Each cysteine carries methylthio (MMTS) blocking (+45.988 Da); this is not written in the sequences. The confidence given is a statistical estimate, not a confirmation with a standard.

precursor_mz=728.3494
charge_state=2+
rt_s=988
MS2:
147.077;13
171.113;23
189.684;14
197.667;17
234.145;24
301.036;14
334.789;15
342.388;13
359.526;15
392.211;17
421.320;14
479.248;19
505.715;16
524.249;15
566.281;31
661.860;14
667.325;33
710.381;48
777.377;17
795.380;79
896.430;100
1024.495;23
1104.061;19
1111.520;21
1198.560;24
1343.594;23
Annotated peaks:
- y2 +SK, 234.145
- y4 +GT, 392.211
- y5 +S, 479.248
- y6 +S, 566.281
- y7 +T, 667.325
- y9 +GA, 795.380
- y10 +T, 896.430
- y11 +Q, 1024.495
- y12 +S, 1111.520
- y13 +S, 1198.560
- b2 +IG, 171.113
- y9-H2O, 777.377
Assignment: IGSSSQTGATSSGTSK
How sure: 0.99
Modified residues: none
Elemental formula: C56H98N18O27
Calculated monoisotopic mass: 1454.6849 Da
Precursor mass error: -0.4 ppm
Observed mass: 1454.684 Da
Order not shown by the fragments: I1-G2, G8-A9, G13-T14, S15-K16

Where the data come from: Sample origin: Marchantia polymorpha. Cleaved with trypsin. Spectra were acquired by HCD fragmentation; the instrument was Orbitrap Exploris 480.